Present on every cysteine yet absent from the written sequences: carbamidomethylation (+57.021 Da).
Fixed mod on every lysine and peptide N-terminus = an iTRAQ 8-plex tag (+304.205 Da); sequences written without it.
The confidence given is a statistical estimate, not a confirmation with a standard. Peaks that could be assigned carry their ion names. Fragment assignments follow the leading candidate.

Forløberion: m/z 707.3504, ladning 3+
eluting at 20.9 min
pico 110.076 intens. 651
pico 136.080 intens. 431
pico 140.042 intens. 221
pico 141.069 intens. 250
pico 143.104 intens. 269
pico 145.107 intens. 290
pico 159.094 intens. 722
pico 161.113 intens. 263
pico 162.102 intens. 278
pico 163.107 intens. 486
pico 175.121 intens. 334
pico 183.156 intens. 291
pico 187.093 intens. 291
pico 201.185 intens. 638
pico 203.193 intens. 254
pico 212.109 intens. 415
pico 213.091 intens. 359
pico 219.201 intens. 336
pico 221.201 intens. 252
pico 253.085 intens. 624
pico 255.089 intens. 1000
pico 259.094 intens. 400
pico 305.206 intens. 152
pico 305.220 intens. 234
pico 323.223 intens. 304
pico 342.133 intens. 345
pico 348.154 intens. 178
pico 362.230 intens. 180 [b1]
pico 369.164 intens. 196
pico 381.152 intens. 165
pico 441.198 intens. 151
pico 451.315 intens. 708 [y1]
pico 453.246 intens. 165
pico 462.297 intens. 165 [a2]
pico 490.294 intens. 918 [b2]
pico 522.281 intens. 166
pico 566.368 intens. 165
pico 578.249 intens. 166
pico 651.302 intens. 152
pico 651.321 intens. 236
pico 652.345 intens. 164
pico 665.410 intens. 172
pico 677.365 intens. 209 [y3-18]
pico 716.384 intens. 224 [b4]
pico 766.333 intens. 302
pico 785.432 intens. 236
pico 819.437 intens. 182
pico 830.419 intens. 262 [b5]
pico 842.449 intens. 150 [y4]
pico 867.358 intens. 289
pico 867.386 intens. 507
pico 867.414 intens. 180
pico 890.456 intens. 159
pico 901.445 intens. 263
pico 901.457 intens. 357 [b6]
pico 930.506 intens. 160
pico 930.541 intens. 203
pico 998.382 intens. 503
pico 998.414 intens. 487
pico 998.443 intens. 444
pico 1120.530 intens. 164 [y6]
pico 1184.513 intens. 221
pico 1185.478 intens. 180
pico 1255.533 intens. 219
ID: GQPENAVYDFEDK
Reliability: very strong
Mods: only the fixed ones
Chemical formula: C80[13C]14H142N22[15N]2O31
Calculated mass: 2119.0683 Da
Cleavages seen: 8 of 12
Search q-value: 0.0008
Precursor neutral mass: 2119.029 Da
Order not fixed by the main ion series: P3-E4, Y8-D9, F10-D12

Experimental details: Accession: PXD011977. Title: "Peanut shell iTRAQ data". organism=Arachis hypogaea. The sample: run type: fraction series; material: shell; extract: high-pH reversed-phase peptide fraction; itraq channels: mixed treatment conditions. Enzyme: trypsin. The peptides were measured on TripleTOF 5600.